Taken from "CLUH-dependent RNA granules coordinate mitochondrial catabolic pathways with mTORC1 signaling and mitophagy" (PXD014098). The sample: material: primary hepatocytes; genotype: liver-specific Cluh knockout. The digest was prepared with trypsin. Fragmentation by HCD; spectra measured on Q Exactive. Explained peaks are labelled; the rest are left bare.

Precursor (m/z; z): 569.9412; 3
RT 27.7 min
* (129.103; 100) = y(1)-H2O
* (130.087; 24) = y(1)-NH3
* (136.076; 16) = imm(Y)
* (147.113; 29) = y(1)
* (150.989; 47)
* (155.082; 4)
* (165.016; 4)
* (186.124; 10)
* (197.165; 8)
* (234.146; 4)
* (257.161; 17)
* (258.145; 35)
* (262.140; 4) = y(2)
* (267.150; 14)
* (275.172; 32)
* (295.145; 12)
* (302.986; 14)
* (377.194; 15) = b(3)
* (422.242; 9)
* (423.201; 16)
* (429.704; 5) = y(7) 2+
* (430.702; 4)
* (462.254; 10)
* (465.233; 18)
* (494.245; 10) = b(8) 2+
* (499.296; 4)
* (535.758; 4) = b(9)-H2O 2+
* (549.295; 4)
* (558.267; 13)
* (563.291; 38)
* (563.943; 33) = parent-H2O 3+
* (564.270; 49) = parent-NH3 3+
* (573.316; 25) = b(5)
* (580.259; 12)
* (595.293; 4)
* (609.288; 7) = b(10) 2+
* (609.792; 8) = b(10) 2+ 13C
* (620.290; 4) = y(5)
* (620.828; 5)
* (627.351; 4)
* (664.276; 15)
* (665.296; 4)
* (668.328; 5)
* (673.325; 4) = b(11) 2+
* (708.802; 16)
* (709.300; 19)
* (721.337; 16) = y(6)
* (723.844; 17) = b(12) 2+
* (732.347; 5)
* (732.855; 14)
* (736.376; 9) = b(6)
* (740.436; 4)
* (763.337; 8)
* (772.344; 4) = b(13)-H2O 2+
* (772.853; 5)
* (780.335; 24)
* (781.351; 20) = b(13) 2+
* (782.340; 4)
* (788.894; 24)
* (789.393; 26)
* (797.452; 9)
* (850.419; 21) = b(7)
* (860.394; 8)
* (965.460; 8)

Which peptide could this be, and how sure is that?
RGYPVYNHTEQTN(deam)K (0.99)